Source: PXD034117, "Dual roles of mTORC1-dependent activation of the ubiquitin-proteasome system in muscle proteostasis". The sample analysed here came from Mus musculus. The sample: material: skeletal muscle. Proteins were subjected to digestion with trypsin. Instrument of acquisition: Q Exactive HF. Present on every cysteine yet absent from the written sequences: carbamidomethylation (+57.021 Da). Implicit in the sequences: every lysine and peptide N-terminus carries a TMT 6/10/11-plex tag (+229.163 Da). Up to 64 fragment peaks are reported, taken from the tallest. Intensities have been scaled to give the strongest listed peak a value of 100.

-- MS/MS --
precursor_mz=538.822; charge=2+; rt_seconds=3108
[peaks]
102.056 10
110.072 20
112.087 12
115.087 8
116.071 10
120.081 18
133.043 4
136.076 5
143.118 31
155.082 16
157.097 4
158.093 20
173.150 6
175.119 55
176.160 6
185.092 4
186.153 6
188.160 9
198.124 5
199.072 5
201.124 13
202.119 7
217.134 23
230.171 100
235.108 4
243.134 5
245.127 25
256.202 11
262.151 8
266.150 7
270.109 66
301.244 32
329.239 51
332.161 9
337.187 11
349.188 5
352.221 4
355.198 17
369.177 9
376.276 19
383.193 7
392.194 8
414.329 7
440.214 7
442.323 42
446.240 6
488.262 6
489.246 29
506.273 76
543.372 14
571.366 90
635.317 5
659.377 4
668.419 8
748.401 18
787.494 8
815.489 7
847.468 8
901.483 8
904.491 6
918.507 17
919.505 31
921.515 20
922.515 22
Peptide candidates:
- VIEPFSR, 0.99
Modifications: only the fixed ones | Elemental formula: C47[13C]4H82N11[15N]O13 | Calculated monoisotopic mass: 1075.6229 Da | Backbone bonds with an ion: 6 of 6 | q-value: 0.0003 | Source protein: 26S proteasome non-ATPase regulatory subunit 11 (Psmd11, Q8BG32) | Residues: 338-344 | Order taken from the database: none
Annotated peaks: E immonium 102.056, R-NH3 immonium 112.087, F immonium 120.081, y1-NH3 158.093, y1 175.119, cleaved tag 230.171, int(FS) 235.108, int(IE) 243.134, y2-NH3 245.127, y2 262.151, a1 301.244, b1 329.239, int(PFS) 332.161, y3-NH3 392.194, a2 414.329, b2 442.323, y4-H2O 488.262, y4-NH3 489.246, y4 506.273, a3 543.372, b3 571.366, y5 635.317, b4 668.419, y6 748.401, a5 787.494, b5 815.489